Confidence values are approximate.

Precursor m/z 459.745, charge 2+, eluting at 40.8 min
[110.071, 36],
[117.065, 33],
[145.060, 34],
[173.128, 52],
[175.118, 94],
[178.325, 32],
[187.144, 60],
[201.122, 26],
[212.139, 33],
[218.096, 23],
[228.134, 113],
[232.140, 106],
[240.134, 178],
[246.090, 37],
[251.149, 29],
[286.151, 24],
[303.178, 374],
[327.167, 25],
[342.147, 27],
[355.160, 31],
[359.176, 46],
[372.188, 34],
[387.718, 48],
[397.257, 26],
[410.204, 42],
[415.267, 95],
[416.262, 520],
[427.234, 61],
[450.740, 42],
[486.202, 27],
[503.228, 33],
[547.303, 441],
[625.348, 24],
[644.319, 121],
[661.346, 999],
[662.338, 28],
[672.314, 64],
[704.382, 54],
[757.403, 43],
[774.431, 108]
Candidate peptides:
1. GSINMLAGR 99%
Molecular formula: C37H67N13O12S; Monoisotopic mass: 917.4753 Da; Explained intensity: 85%; Bond coverage: 7 of 8; Neutral mass: 917.475 Da; Order not fixed by the main ion series: G1-S2
Matched peaks: {"175.118": "y1", "232.140": "y2", "303.178": "y3", "416.262": "y4", "547.303": "y5", "661.346": "y6", "774.431": "y7", "387.718": "y7++", "145.060": "b2", "372.188": "b4", "503.228": "b5", "286.151": "y3-NH3", "644.319": "y6-NH3", "757.403": "y7-NH3", "240.134": "b3-H2O", "355.160": "b4-NH3", "486.202": "b5-NH3", "117.065": "a2", "450.740": "p-H2O++", "173.128": "internal SI-CO", "201.122": "internal SI", "218.096": "internal NM-CO", "228.134": "internal IN", "246.090": "internal NM", "359.176": "internal INM"}

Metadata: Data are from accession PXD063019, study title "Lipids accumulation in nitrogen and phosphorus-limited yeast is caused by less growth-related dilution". Organisms in this study: Yarrowia lipolytica and Rhodotorula toruloides. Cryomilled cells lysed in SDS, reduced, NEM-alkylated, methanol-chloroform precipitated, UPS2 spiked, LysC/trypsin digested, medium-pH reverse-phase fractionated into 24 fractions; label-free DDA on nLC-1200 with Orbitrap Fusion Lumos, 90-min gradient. Sample details: strain: IFO0880; material: cells; method: label-free data-dependent acquisition, Orbitrap Fusion Lumos. enzyme=trypsin. Fragmentation by HCD.